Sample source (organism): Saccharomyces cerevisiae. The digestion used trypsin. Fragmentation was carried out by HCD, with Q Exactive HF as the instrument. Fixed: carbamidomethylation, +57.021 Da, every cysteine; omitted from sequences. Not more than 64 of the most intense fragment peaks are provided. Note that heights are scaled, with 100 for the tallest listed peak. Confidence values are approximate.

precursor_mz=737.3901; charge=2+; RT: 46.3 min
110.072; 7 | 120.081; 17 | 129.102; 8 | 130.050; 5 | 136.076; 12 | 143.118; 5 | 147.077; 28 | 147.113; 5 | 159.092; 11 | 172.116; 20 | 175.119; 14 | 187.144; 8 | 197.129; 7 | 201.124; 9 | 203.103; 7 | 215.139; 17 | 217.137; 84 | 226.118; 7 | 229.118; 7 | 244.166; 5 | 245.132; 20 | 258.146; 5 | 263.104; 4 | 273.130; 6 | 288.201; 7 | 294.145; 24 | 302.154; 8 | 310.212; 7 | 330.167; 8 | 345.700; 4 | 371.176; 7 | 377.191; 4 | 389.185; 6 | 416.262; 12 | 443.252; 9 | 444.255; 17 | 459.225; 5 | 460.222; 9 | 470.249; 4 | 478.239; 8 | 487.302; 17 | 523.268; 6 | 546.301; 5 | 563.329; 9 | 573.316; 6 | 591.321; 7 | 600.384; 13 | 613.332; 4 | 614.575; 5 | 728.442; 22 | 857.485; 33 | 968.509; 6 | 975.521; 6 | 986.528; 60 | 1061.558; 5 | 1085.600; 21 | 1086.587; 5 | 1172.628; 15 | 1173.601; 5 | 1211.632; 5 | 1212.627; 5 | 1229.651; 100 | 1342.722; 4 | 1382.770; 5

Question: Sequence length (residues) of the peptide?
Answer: Residue count: 13.

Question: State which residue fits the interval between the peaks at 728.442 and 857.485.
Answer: Taking the difference yields 129.043, in agreement with glutamate (E), residue mass 129.043.

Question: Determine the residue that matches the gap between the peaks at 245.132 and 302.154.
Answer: The two peaks differ by 57.022; this matches glycine (G), residue mass 57.021.

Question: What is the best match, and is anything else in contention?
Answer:
* MIGSVEEQLAQLR (confident)

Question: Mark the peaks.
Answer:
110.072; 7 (?) | 120.081; 17 (?) | 129.102; 8 (?) | 130.050; 5 (?) | 136.076; 12 (?) | 143.118; 5 (?) | 147.077; 28 (?) | 147.113; 5 (?) | 159.092; 11 (?) | 172.116; 20 (?) | 175.119; 14 (y1) | 187.144; 8 (?) | 197.129; 7 (?) | 201.124; 9 (VE-CO internal) | 203.103; 7 (?) | 215.139; 17 (?) | 217.137; 84 (a2) | 226.118; 7 (?) | 229.118; 7 (VE internal) | 244.166; 5 (?) | 245.132; 20 (b2) | 258.146; 5 (IGS internal) | 263.104; 4 (?) | 273.130; 6 (?) | 288.201; 7 (y2) | 294.145; 24 (?) | 302.154; 8 (b3) | 310.212; 7 (?) | 330.167; 8 (?) | 345.700; 4 (?) | 371.176; 7 (b4-H2O) | 377.191; 4 (?) | 389.185; 6 (b4) | 416.262; 12 (y3) | 443.252; 9 (?) | 444.255; 17 (?) | 459.225; 5 (?) | 460.222; 9 (?) | 470.249; 4 (?) | 478.239; 8 (?) | 487.302; 17 (y4) | 523.268; 6 (?) | 546.301; 5 (?) | 563.329; 9 (?) | 573.316; 6 (?) | 591.321; 7 (?) | 600.384; 13 (y5) | 613.332; 4 (?) | 614.575; 5 (?) | 728.442; 22 (y6) | 857.485; 33 (y7) | 968.509; 6 (y8-H2O) | 975.521; 6 (?) | 986.528; 60 (y8) | 1061.558; 5 (?) | 1085.600; 21 (y9) | 1086.587; 5 (?) | 1172.628; 15 (y10) | 1173.601; 5 (?) | 1211.632; 5 (y11-H2O) | 1212.627; 5 (y11-NH3) | 1229.651; 100 (y11) | 1342.722; 4 (y12) | 1382.770; 5 (?)